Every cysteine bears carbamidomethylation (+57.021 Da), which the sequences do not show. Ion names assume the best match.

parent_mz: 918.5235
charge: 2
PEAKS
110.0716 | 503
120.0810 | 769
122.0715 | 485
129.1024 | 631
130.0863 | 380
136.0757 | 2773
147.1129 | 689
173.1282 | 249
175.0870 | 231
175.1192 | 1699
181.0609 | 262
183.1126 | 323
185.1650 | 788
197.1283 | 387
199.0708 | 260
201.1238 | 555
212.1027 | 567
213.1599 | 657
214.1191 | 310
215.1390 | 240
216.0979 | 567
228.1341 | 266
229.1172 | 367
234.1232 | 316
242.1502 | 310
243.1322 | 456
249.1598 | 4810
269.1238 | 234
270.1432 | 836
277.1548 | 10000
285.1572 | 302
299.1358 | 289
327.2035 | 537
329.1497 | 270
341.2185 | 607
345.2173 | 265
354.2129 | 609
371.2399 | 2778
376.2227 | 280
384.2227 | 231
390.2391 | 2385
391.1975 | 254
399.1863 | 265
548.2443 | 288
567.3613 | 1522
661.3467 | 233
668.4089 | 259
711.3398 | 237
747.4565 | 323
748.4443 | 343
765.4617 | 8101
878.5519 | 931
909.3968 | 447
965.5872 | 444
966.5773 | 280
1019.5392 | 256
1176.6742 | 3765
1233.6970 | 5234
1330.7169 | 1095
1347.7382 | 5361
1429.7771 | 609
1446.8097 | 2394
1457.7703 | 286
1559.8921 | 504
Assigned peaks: y1 at 175.12 | y3 at 371.24 | y5 at 567.36 | y6 at 668.41 | y7 at 765.46 | y8 at 878.55 | y9 at 965.59 | y11 at 1176.67 | y12 at 1233.70 | y13 at 1347.74 | y14 at 1446.81 | y15 at 1559.89 | b2 at 277.15 | b3 at 390.24 | y3-NH3 at 354.21 | y7-H2O at 747.46 | y13-NH3 at 1330.72 | y14-NH3 at 1429.78 | a2 at 249.16 | internal SL-CO at 173.13 | internal SL-H2O at 183.11 | internal IV-CO at 185.17 | internal PV at 197.13 | internal SL at 201.12 | internal PN at 212.10 | internal IV at 213.16 | internal VN at 214.12 | internal NGP at 269.12 | internal PNS at 299.14 | internal IVN at 327.20 | internal YIV at 376.22 | internal IVNG at 384.22 | imm(Y) at 136.08
ID: LYIVNGPNSLPTPVPVR (prob. 99%)
Chemical formula: C85H138N22O23
Monoisotopic mass: 1835.0305 Da
Error: +1.0 ppm
Explained intensity: 84%
Bonds covered: 12 of 16
Measured neutral mass: 1835.032 Da
Residues the ladder does not order: L1-Y2, P7-N8, P13-V14, P15-V16

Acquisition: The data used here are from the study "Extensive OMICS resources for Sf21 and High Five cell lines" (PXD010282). Species listed for the study: Spodoptera frugiperda and Trichoplusia ni. Conditions of this sample: strain: Sf21; material: cells; extract: tryptic peptides, high pH reversed-phase prefractionated; method: MaxQuant Andromeda peak list, HCD FTMS. Enzymatic digestion was performed using trypsin. Where isotope peaks gave a fragment's charge, it was converted to its singly charged m/z.